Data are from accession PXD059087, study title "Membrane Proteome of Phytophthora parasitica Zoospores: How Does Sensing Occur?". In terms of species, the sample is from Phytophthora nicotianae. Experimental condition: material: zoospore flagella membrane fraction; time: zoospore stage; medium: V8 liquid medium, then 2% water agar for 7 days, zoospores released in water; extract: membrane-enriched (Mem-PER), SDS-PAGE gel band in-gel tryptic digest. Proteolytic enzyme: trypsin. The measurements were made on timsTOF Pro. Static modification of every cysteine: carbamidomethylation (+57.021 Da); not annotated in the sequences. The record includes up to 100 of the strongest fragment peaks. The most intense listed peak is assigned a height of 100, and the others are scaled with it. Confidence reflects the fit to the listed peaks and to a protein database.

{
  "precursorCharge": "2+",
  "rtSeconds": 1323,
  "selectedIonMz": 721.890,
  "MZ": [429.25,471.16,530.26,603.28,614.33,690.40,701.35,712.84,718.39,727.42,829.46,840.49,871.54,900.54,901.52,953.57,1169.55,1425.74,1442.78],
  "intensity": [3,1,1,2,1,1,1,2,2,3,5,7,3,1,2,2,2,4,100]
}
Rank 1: PGSM(+15.99)TLILANPGAGK (55%); alternatively P(+15.99)GSMTLILANPGAGK (25%); alternatively PGSM(+15.99)TLLLANPGAGK (5%)
Neutral mass: 1441.765 Da
Fragment assignments (best match): 429.25 [y5+], 603.28 [b6+], 614.33 [y7+], 727.42 [y8+], 829.46 [b8+], 840.49 [y9+], 953.57 [y10+], 1442.78 [precursor+]